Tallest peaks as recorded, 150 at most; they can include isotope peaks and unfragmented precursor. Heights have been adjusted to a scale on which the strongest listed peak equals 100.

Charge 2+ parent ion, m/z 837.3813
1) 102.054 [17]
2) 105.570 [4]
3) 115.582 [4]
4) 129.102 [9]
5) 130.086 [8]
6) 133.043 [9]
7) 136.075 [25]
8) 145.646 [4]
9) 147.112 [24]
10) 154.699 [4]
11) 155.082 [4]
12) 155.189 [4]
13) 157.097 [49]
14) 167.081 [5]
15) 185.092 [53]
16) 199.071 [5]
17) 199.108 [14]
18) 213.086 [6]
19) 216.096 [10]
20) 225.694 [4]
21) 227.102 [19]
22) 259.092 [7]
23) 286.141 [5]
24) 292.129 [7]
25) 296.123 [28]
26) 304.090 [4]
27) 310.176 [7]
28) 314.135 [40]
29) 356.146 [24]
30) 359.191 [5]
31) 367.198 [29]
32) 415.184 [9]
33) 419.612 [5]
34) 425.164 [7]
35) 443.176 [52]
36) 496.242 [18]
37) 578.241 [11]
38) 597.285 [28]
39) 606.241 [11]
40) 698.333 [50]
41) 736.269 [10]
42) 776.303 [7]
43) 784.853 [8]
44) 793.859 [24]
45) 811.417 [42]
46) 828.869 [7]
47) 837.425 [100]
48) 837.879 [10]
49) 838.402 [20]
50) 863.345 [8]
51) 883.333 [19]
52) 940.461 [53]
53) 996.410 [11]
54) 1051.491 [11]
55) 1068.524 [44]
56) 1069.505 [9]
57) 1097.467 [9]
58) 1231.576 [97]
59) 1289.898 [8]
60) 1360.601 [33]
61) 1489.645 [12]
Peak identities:
102.05 → E immonium
129.10 → y1-H2O
130.09 → y1-NH3
136.08 → Y immonium
147.11 → y1
157.10 → a2
167.08 → b2-H2O
185.09 → b2
199.11 → int PE-CO
227.10 → int PE
259.09 → int EE
286.14 → a3
292.13 → int YQ
296.12 → b3-H2O
310.18 → y2
314.14 → b3
356.15 → int PEE
367.20 → y3
415.18 → a4
425.16 → b4-H2O
443.18 → b4
496.24 → y4
578.24 → a5
597.29 → y5
606.24 → b5
698.33 → y6
776.30 → int PEEYQE
784.85 → y13-H2O²⁺
793.86 → y13²⁺
811.42 → y7
828.87 → parent-NH3²⁺
863.35 → b7
940.46 → y8
1051.49 → y9-NH3
1068.52 → y9
1231.58 → y10
1489.65 → y12
Putative IDs:
  SPEEYQELTTEGYK	0.99
Chemical formula: C73H108N16O29 | From protein: arginine kinase (Argk3, Q9VF23) | Organism: Drosophila melanogaster | Observed mass: 1672.748 Da

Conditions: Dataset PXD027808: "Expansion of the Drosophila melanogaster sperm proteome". The sample is from Drosophila melanogaster. Conditions of this sample: strain: w1118; material: sperm from seminal vesicles; time: 7 days old; medium: cornmeal medium. Digestion of the proteins employed trypsin. Instrument = Q Exactive.